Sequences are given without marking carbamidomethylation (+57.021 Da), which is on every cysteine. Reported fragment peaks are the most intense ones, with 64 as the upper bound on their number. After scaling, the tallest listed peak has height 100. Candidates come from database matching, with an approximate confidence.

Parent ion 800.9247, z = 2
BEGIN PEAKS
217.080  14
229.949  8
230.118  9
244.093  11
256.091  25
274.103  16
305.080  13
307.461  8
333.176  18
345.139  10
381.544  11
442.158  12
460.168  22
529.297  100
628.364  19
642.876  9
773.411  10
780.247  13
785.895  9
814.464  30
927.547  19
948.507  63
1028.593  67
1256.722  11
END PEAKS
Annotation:
529.30  y5+
1028.59  y10+
814.46  y8+
256.09  b3-H2O+
460.17  b5+
927.55  y9+
628.36  y6+
333.18  y3+
274.10  b3+
217.08  b2+
442.16  b5-H2O+
244.09  int GAD
345.14  b4+
Candidate peptides:
1) DTGADITLSVVPVGEK | secure, 99%
Mods: none
Molecular formula: C69H117N17O26
Monoisotopic mass: 1599.8356 Da
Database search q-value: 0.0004
From protein: Glucose-1-phosphate adenylyltransferase (glgC, B1XLF1)
Measured neutral mass: 1599.835 Da
Order not fixed by the main ion series: D1-T2, S9-V10, P12-V13, G14-K16

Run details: Species listed for the study: Synechococcus sp. and Picosynechococcus sp. PCC 7002. APEX2 proximity labelling was used to map the thylakoid lumen proteome of the cyanobacterium Synechococcus sp. PCC 7002. Biotinylated proteins from cells expressing lumen-targeted PsbU-APEX2 were compared with those from cells expressing cytoplasmic GFP-APEX2 (two independent samples each) by label-free proteomics. Sample details: strain: PCC 7002; material: cells; medium: A+ medium, 37 °C, continuous light; treatment: biotin-phenol 2.5 mM 30 min then H2O2 10 mM 1 min (APEX2 labelling); extract: streptavidin enrichment of biotinylated proteins, on-bead trypsin digest. The protein sample was treated with trypsin for digestion. Mass spectrometer: Q Exactive HF-X. Charge deconvolution was applied to those fragments whose charge was readable.